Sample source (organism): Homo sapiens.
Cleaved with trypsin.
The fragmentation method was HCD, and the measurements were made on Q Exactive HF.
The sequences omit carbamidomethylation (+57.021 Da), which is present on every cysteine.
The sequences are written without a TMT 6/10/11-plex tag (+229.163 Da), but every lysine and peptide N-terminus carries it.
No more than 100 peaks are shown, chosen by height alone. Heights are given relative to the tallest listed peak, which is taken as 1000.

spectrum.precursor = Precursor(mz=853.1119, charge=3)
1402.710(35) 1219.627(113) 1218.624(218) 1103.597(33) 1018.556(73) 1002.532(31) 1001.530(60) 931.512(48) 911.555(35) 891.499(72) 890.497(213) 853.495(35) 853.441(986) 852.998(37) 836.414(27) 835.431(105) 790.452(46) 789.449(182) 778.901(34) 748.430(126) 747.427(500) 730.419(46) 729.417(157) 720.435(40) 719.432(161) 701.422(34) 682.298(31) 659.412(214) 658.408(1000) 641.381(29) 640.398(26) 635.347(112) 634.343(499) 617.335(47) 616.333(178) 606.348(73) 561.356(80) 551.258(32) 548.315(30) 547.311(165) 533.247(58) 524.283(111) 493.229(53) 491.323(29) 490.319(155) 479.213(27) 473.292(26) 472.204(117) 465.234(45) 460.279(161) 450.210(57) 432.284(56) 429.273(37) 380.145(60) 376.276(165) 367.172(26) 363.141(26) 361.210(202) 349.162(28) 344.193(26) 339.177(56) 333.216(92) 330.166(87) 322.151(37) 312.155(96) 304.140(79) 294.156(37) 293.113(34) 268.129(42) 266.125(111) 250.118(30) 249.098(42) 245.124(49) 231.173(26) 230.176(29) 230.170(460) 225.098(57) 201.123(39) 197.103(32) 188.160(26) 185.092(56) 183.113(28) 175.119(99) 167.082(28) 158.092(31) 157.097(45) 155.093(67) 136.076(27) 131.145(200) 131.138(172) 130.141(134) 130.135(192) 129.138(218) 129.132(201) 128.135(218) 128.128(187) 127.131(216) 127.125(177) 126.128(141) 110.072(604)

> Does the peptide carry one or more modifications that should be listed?
No, there is none to report.

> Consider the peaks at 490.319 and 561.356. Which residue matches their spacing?
Gap 71.037: alanine (A), residue mass 71.037.

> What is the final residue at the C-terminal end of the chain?
That is lysine (K).

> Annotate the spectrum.
376.276 -> y1 +K | 490.319 -> y2 +N | 561.356 -> y3 +A | 658.408 -> y4 +P | 789.449 -> y5 +M | 890.497 -> y6 +T | 1018.556 -> y7 +Q | 361.210 -> b1 +M | 460.279 -> b2 +V | 547.311 -> b3 +S | 634.343 -> b4 +S | 747.427 -> b5 +L | 931.512 -> b7 +PS | 1103.597 -> b9 +TA | 1218.624 -> b10 +D | 1402.710 -> b12 +PS | 473.292 -> y2-NH3 | 640.398 -> y4-H2O | 641.381 -> y4-NH3 | 1001.530 -> y7-NH3 | 616.333 -> b4-H2O | 729.417 -> b5-H2O | 333.216 -> a1 | 432.284 -> a2 | 606.348 -> a4 | 719.432 -> a5 | 157.097 -> internal PS-CO | 167.082 -> internal PS-H2O | 183.113 -> internal SL-H2O | 185.092 -> internal PS | 197.103 -> internal SH-CO | 201.123 -> internal SL | 225.098 -> internal SH | 266.125 -> internal HQ | 304.140 -> internal PSH-H2O | 322.151 -> internal PSH | 349.162 -> internal HQT-H2O | 367.172 -> internal HQT | 450.210 -> internal PSHQ | 472.204 -> internal PSTAD | 551.258 -> internal PSHQT | 682.298 -> internal PSHQTM | 110.072 -> imm. H | 230.170 -> tag ion | 126.128 -> reporter | 127.125 -> reporter | 127.131 -> reporter | 128.128 -> reporter | 128.135 -> reporter | 129.132 -> reporter | 129.138 -> reporter | 130.135 -> reporter | 130.141 -> reporter | 131.138 -> reporter | 131.145 -> reporter | 231.173 -> tag ion 13C | 491.323 -> y2 13C | 548.315 -> b3 13C | 617.335 -> b4-H2O 13C | 635.347 -> b4 13C | 659.412 -> y4 13C | 720.435 -> a5 13C | 730.419 -> b5-H2O 13C | 748.430 -> b5 13C | 790.452 -> y5 13C | 891.499 -> y6 13C | 1002.532 -> y7-NH3 13C | 1219.627 -> b10 13C

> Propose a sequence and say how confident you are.
- MVSSLPSTADPSHQTMPANK	very strong, 99%

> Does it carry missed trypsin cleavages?
Zero missed sites.

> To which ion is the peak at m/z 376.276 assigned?
At m/z 376.276 the ion is y1, which denotes the last residue (K), charge 1+.

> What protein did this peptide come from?
SPATS2-like protein (SPATS2L, Q9NUQ6), residues 407 to 426.

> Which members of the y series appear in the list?
y1, y2, y3, y4, y5, y6 and y7.